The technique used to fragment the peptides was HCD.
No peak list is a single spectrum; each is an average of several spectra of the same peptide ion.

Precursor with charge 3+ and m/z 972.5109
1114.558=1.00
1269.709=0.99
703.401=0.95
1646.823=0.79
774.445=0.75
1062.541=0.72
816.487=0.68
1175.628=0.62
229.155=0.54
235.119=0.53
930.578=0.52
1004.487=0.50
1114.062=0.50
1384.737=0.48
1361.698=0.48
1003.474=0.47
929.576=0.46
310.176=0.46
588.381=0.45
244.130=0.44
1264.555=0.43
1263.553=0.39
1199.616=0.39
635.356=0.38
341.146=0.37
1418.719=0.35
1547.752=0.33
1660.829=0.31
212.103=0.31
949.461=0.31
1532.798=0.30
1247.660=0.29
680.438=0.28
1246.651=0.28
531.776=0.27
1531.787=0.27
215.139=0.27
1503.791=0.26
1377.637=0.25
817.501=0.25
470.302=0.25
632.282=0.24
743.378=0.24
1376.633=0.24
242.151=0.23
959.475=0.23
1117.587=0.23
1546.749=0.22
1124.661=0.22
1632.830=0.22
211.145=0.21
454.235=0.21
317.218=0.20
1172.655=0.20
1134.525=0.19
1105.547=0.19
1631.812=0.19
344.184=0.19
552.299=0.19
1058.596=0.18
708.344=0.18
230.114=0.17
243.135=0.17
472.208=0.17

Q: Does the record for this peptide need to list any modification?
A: Yep: deamidation on N20.

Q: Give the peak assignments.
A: y3 +AVK 317.218; y6 +SLA 588.381; y7 +N[+0.9840] 703.401; y8 +L 816.487; y9 +L 929.576; y11 +NE 1172.655; y12 +P 1269.709; y12^2 635.356; y13 +D 1384.737; b2 +LQ 242.151; b7 949.461; b8 +L 1062.541; b8^2 531.776; b9 +I 1175.628; b10 +A 1246.651; b11 +D 1361.698; b12 +G 1418.719; b13 +I 1531.787; b14 +D 1646.823; y2-NH3 229.155; a13 1503.791; internal-PN 212.103; internal-EL-CO 215.139; internal-EL 243.135; internal-PNE 341.146; internal-PNEL 454.235; y8 13C 817.501; y9 13C 930.578; b10 13C 1247.660; b13 13C 1532.798

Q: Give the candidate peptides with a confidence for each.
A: LQQYREMLIADGIDPNELLN[+0.9840]SLAAVK - confident, 99%

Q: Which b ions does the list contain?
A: b2, b7, b8, b9, b10, b11, b12, b13 and b14.

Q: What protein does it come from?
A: DNA-binding protein H-NS (hns, P0ACF8), residues 58 to 83.

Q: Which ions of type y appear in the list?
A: y3, y6, y7, y8, y9, y11, y12 and y13.

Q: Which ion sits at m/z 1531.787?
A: m/z 1531.787 is b13: the first 13 residues (LQQYREMLIADGI), charge 1+.